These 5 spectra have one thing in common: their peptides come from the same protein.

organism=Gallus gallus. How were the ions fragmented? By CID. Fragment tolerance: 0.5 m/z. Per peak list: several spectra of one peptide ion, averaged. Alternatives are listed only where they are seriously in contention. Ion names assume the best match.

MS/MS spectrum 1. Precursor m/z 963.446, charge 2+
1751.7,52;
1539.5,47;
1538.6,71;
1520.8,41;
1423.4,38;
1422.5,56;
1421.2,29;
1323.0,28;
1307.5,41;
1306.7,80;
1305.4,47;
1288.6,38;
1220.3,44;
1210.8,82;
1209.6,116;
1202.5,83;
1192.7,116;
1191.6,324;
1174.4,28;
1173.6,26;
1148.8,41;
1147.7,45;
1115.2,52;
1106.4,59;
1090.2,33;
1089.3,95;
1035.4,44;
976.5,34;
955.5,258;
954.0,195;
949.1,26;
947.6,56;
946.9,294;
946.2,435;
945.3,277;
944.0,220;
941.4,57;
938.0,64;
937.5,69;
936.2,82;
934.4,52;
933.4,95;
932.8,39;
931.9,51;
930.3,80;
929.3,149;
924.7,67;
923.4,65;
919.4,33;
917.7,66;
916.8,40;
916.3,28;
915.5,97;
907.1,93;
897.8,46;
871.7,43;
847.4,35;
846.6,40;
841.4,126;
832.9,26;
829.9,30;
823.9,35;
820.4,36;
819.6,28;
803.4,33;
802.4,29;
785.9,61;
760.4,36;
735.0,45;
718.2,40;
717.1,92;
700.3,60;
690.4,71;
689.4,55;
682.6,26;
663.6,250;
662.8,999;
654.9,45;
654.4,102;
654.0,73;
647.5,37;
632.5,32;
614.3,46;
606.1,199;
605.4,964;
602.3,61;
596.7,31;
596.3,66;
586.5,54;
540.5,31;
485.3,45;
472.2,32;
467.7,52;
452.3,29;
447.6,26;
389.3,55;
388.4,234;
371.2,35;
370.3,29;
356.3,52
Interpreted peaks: 356.3 b3 | 371.2 y3-NH3 | 388.4 y3 | 389.3 y3 isotope | 485.3 y4-H2O | 602.3 b5 | 605.4 y10^2 | 662.8 y11^2 | 700.3 b6-NH3 | 717.1 b6 | 718.2 b6 isotope | 802.4 y7-H2O | 803.4 y7-NH3 | 820.4 y7 | 915.5 y8-H2O | 933.4 y8 | 934.4 y8 isotope | 1089.3 b9-NH3 | 1090.2 b9-NH3 isotope | 1106.4 b9 | 1191.6 y10-H2O or a10 | 1202.5 b10-NH3 | 1209.6 y10 | 1306.7 y11-H2O | 1422.5 y12-NH3 | 1538.6 b13 | 1539.5 b13 isotope | 1751.7 b15
Best hit: NLQMDDFELLCTDGRR (very high, 99%)

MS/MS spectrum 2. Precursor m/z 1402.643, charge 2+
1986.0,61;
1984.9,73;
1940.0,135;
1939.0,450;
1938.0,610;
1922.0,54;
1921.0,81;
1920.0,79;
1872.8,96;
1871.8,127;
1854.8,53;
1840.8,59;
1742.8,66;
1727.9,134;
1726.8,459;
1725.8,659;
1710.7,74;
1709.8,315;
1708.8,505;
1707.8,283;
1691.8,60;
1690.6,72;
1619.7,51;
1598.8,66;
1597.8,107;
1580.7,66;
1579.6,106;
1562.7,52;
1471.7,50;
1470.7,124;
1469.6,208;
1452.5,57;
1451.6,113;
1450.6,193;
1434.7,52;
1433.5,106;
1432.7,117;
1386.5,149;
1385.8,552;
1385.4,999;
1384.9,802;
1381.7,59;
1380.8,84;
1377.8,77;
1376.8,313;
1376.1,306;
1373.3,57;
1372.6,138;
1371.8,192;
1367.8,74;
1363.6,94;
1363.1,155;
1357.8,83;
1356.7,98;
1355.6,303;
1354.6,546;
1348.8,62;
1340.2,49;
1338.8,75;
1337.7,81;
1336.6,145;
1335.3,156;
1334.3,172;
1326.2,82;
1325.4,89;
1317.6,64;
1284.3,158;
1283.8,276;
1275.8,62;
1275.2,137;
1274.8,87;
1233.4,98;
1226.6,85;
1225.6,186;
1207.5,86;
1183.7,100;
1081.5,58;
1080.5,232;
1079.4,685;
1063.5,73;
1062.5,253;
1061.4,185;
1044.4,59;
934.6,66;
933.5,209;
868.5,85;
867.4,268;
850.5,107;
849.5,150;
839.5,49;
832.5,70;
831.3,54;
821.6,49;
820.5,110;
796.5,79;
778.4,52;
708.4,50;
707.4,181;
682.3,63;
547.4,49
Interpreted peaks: 547.4 y5 | 682.3 b6 | 707.4 y6 | 708.4 y6 isotope | 778.4 b7-H2O | 820.5 y7 | 821.6 y7 isotope | 839.5 a8 | 849.5 b8-H2O | 867.4 b8 | 868.5 b8 isotope | 933.5 y8 | 934.6 y8 isotope | 1044.4 y9-H2O | 1061.4 b10-H2O | 1062.5 y9 | 1063.5 y9 isotope | 1079.4 b10 | 1080.5 b10 isotope | 1183.7 y20^2 | 1207.5 b11 | 1225.6 y10 | 1226.6 y10 isotope | 1283.8 y22^2 | 1317.6 b12-H2O | 1334.3 y23^2 | 1336.6 y11-H2O | 1337.7 y11-H2O isotope | 1354.6 y11 | 1355.6 y11 isotope | 1432.7 b13-H2O | 1433.5 b13-H2O isotope | 1450.6 b13 | 1469.6 y12 | 1470.7 y12 isotope | 1562.7 b14-NH3 | 1579.6 b14 | 1597.8 y13 | 1598.8 y13 isotope | 1707.8 y14-H2O | 1708.8 y14-NH3 | 1709.8 y14-NH3 isotope | 1725.8 y14 | 1726.8 y14 isotope | 1742.8 b15 | 1840.8 y15 | 1854.8 b16-NH3 | 1871.8 b16 | 1872.8 b16 isotope | 1920.0 y16-H2O | 1921.0 y16-H2O isotope | 1938.0 y16 | 1939.0 y16 isotope | 1984.9 b17 | 1986.0 b17 isotope
Best hit: HTTVNENAPDQKDEYELLC[Carbamidomethyl]LDGSR (very high, 99%)

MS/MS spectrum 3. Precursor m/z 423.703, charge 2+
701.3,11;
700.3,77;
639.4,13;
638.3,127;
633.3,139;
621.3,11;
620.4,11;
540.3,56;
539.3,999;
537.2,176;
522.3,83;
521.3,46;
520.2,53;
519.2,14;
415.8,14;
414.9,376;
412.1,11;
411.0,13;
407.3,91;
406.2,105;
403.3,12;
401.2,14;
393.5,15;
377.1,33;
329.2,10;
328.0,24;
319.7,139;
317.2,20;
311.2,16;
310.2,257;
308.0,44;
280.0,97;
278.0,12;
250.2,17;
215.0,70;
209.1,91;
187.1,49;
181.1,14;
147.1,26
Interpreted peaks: 147.1 y1 | 209.1 b2 | 310.2 y2 | 319.7 y5^2 | 406.2 b4-NH3 or y3-H2O | 414.9 precursor-H2O^2 | 520.2 b5-NH3 | 522.3 y4-NH3 | 537.2 b5 | 539.3 y4 | 540.3 y4 isotope | 638.3 y5 | 639.4 y5 isotope | 700.3 b6 | 701.3 b6 isotope
Best hit: Q[Gln->pyro-Glu]PVDNYK (high, 95%)

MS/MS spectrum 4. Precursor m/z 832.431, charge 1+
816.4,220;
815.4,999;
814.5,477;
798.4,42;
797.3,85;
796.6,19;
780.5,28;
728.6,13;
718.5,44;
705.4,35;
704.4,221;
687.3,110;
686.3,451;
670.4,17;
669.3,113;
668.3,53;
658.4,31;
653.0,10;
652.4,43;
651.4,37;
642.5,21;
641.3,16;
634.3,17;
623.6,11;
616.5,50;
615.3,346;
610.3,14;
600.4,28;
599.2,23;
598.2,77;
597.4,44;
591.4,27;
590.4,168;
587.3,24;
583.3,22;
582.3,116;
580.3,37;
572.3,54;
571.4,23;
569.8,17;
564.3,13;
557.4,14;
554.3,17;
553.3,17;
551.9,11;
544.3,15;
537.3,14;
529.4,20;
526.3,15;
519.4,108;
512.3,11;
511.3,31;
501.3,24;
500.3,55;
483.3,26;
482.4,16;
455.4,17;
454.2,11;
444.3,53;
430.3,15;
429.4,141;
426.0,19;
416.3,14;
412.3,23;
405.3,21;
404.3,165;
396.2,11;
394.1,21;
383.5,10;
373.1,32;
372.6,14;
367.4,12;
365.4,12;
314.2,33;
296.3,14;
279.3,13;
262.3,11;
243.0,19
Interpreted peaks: 404.3 y3 | 405.3 y3 isotope | 429.4 b4 | 430.3 b4 isotope | 519.4 y4 | 590.4 y5 | 591.4 y5 isotope | 615.3 b5 | 686.3 b6 | 687.3 b6 isotope | 814.5 precursor-H2O | 815.4 precursor-NH3
Best hit: NKADWAK (very high, 99%)

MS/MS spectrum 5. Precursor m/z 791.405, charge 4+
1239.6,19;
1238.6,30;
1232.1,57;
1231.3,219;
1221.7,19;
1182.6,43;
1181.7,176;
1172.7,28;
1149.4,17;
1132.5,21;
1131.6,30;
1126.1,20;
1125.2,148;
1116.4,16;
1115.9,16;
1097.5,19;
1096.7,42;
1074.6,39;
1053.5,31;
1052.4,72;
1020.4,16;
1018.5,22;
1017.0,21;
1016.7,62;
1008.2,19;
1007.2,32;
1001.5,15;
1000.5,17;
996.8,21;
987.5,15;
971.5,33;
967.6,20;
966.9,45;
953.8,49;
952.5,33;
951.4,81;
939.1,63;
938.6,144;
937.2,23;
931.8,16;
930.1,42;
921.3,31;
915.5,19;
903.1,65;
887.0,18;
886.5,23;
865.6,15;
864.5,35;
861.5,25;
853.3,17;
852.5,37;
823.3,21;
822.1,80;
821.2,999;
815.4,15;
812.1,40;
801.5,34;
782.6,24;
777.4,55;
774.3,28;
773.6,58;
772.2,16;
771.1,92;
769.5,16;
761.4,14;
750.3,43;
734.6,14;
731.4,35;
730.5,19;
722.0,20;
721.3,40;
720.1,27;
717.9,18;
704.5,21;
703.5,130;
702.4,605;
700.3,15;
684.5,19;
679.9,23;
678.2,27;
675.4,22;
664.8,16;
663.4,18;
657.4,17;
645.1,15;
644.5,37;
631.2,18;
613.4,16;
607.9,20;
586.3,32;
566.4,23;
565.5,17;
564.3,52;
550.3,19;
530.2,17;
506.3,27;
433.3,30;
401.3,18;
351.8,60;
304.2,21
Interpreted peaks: 304.2 y2 | 506.3 y4 | 702.4 y6 | 703.5 y6 isotope | 771.1 b16^2 | 801.5 y7 | 812.1 y15^2 | 861.5 y16^2 | 903.1 b18^2 | 938.6 b19^2 | 971.5 y9 | 1016.7 b21^2 | 1096.7 b22^2 | 1125.2 b23^2 | 1131.6 y10 | 1132.5 y10 isotope | 1181.7 b24^2 | 1231.3 b25^2
Best hit: IMKGEADAVALDGGLVYTAGVC[Carbamidomethyl]GLVPVMAER (very high, 99%)

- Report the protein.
  Ovotransferrin (P02789).

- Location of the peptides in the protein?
  HTTVNENAPDQKDEYELLCLDGSR (229-252), QPVDNYK (253-259), IMKGEADAVALDGGLVYTAGVCGLVPVMAER (403-433), NKADWAK (572-578), NLQMDDFELLCTDGRR (579-594).

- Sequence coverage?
  85 of the 705 residues, or 12%.